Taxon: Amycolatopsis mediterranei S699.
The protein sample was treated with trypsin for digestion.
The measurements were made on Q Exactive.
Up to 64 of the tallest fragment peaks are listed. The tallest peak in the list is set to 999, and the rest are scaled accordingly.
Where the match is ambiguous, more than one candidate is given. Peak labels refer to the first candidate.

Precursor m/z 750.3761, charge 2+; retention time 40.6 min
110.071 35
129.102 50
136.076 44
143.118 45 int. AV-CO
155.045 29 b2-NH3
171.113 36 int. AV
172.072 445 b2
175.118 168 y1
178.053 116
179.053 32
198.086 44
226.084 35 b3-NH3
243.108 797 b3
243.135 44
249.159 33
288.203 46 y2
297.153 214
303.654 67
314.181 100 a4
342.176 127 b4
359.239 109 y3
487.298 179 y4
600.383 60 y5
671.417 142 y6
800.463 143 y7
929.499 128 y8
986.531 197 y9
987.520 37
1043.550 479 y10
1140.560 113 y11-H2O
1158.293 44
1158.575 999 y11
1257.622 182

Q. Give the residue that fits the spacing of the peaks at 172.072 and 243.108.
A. Subtraction gives 71.036, which matches the residue mass of alanine (A) (71.037).

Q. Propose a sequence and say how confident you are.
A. GNAVDGGEEAIQALR
Est. probability: 99%

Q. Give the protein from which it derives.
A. Acetyl-coenzyme A synthetase (acsA, A0A9R0P7A7), residues 576 to 590.

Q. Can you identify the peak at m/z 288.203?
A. Peak at m/z 288.203, assigned y2: the last 2 residues (LR), charge 1+.

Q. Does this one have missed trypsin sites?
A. No, none.